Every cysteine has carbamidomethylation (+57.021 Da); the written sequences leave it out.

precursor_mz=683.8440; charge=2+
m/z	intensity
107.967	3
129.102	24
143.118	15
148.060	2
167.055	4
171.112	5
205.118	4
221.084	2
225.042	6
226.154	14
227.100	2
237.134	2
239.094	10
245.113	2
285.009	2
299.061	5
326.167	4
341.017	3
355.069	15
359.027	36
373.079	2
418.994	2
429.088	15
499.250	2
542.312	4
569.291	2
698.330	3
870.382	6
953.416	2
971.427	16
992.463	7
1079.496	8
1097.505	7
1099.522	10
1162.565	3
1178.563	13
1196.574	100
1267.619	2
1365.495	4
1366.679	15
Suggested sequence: AVPKTGDEKDVSV, carrying a sodium ion in place of a proton (+21.982 Da) at an undetermined site
Confidence: 90%
From protein: Hsp90 co-chaperone Cdc37 (CDC37, Q16543) | Location: 366-378 | Protein's organism: Homo sapiens | Observed mass: 1365.673 Da
Peaks accounted for: {"143.118": "a(2)", "171.112": "b(2)", "205.118": "y(2)", "226.154": "int(PK)", "499.250": "int(PKTGD)", "569.291": "y(5)", "698.330": "y(6)", "870.382": "y(8)", "953.416": "y(9)-H2O", "971.427": "y(9)", "1099.522": "y(10)", "1162.565": "b(11)", "1178.563": "y(11)-H2O", "1196.574": "y(11)", "1366.679": "precursor"}

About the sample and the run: Source organism: Homo sapiens. Conditions of this sample: strain: HEK 293T cells (expression host); material: purified recombinant Sgk3 protein; extract: GluC digest. Digestion protease: Glu-C. Run on Q Exactive. Multiply charged fragments may be listed at their singly charged m/z, since the data were charge-deconvoluted.